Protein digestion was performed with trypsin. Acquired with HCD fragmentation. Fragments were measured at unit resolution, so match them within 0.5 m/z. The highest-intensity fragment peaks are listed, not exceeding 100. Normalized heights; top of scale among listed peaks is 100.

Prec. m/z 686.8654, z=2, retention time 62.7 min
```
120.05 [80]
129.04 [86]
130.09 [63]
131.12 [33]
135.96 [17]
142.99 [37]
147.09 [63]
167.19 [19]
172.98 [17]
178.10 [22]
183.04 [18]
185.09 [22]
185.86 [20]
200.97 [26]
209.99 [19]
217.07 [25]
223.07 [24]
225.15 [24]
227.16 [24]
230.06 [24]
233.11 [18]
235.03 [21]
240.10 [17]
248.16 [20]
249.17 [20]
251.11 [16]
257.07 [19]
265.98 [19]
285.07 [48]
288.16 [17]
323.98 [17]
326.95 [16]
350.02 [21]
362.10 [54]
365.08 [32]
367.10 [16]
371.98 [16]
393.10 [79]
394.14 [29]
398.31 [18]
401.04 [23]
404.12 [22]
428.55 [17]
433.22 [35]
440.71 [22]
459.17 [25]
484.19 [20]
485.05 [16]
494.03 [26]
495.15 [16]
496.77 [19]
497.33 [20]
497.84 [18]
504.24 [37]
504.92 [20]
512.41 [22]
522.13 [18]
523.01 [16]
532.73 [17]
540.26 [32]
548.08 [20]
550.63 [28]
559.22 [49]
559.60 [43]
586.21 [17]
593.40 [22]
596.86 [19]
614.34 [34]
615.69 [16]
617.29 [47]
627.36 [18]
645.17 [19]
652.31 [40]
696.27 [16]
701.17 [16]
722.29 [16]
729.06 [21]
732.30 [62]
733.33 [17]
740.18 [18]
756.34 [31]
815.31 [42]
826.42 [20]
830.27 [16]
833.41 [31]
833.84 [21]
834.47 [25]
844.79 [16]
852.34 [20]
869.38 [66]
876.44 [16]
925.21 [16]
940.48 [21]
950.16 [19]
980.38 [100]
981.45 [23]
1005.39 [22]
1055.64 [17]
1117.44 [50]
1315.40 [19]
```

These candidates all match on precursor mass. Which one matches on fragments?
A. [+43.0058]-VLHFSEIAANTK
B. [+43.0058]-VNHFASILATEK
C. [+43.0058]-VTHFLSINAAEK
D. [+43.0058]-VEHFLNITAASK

A fits best. Matched b and y fragment ions: 18 for A, 8 for B, 9 for C and 3 for D.

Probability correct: 90%
Fragment ions:
980.38	y9
129.04	y1-H2O
120.05	immonium F
393.10	b3
869.38	b7
147.09	y1
362.10	y3
1117.44	y10
559.22	y10^2
617.29	y6
142.99	b1
504.24	y5
433.22	y4
540.26	b4
365.08	a3
756.34	b6
833.41	y8
394.14	b3 13C
230.06	y2-H2O
981.45	y9 13C
940.48	b8
248.16	y2
627.36	b5
522.13	b4-H2O